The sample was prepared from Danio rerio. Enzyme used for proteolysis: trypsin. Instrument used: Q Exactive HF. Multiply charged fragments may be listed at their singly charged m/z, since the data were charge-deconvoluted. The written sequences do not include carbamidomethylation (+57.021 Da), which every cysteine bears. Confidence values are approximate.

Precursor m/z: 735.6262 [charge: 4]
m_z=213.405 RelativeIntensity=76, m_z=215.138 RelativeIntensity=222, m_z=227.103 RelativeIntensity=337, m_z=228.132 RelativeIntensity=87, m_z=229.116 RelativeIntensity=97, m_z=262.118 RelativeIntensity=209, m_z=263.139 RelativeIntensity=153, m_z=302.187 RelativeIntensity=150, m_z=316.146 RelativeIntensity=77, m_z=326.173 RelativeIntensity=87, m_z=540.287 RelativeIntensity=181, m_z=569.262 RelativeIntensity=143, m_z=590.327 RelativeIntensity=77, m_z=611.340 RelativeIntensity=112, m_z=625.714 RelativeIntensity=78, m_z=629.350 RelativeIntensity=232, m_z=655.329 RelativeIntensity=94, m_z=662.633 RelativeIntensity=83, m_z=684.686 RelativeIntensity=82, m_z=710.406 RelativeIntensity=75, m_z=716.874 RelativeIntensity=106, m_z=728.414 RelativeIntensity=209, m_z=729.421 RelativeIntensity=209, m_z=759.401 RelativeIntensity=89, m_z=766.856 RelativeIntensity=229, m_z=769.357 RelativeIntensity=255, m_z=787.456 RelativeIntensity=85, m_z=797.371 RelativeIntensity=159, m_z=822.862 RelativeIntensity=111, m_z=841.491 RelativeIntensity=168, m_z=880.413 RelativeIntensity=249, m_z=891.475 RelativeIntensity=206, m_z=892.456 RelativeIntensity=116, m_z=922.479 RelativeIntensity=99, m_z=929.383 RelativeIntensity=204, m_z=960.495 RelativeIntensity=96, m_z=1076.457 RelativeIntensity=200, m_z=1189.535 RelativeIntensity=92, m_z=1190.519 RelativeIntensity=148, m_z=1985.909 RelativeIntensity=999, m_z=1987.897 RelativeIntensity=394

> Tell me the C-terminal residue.
Lysine [K].

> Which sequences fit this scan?
TLVDSLVLLPEVQDLDLFCGGDHQQK
Estimated confidence: 0.99

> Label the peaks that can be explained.
540.287,y4
655.329,y5
769.357,y7
929.383,y8
1076.457,y9
1189.535,y10
766.856,y13^2
880.413,y15^2
1985.909,y17
662.633,y17^3
215.138,b2
629.350,b6
728.414,b7
841.491,b8
611.340,b6-18
710.406,b7-18
227.103,internal PE
228.132,internal VQ
229.116,internal EV
326.173,internal PEV

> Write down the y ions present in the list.
y4, y5, y7, y8, y9, y10, y13, y15 and y17.